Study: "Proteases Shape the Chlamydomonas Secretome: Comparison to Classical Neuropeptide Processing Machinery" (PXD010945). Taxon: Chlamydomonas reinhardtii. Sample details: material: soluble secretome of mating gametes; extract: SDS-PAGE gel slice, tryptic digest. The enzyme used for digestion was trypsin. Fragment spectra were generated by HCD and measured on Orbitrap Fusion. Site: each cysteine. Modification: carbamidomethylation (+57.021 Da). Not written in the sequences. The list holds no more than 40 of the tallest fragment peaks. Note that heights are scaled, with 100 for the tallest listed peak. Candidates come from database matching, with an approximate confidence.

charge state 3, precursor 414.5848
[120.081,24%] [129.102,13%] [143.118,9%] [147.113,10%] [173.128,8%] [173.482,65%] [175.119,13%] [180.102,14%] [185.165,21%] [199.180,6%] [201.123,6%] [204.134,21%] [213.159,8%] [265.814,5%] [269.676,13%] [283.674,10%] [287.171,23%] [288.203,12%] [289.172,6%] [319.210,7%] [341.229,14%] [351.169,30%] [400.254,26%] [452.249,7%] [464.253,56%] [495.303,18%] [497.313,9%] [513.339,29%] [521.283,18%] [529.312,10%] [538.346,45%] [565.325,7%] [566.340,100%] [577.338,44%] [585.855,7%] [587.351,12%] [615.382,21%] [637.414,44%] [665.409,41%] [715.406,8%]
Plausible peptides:
  ALRPGAVILM(+15.99)GK | near certain
Modifications: oxidation on M10
Calculated monoisotopic mass: 1240.7326 Da
Explained intensity: 70%
Backbone bonds with an ion: 10 of 11
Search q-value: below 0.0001
Protein match: 60S acidic ribosomal protein P0 (CHLRE_12g520500v5, A8J5Z0)
Position in protein: 47-58
Order not shown by the fragments: P4-G5
What each peak is:
b6 566.340
y4 464.253
a6 538.346
y5 577.338
a7 637.414
b7 665.409
y3 351.169
y5-CH4SO 513.339
y4-CH4SO 400.254
y3-CH4SO 287.171
internal VI-CO 185.165
y2 204.134
b5 495.303
b3 341.229
y1-H2O 129.102
y1 147.113
b6++ 283.674
y10++ 529.312
y10-CH4SO++ 497.313
internal VI 213.159
y11++ 585.855
y5++ 289.172